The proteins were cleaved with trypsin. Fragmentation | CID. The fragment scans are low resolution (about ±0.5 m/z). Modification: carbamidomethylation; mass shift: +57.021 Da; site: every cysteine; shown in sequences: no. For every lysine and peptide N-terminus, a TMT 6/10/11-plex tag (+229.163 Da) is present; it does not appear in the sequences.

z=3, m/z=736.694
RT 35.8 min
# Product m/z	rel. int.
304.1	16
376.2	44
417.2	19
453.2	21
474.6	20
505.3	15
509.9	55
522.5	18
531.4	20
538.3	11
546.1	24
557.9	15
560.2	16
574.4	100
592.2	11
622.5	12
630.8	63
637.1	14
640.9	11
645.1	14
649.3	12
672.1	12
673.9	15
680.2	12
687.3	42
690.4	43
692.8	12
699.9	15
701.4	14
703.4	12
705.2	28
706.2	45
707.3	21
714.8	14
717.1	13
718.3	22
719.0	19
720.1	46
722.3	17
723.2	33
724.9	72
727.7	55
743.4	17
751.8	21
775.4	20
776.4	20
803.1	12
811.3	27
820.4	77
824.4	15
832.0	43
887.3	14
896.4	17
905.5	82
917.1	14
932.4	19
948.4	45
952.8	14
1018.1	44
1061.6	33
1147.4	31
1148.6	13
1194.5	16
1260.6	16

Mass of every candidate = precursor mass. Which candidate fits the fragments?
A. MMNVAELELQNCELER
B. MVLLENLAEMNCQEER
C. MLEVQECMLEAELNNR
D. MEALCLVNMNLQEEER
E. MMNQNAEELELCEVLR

A.

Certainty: 99%
Fragment ions: 304.1: y2; 417.2: y3; 546.1: y4; 706.2: y5; 820.4: y6; 948.4: y7; 474.6: y7^2; 531.4: y8^2; 717.1: y11^2; 705.2: b4; 905.5: b6; 1147.4: b8; 574.4: b8^2; 1260.6: b9; 630.8: b9^2; 751.8: b11^2; 832.0: b12^2; 896.4: b13^2; 952.8: b14^2; 803.1: y6-17; 687.3: b4-18; 887.3: b6-18 or b13-18^2; 707.3: y5 13C; 1148.6: b8 13C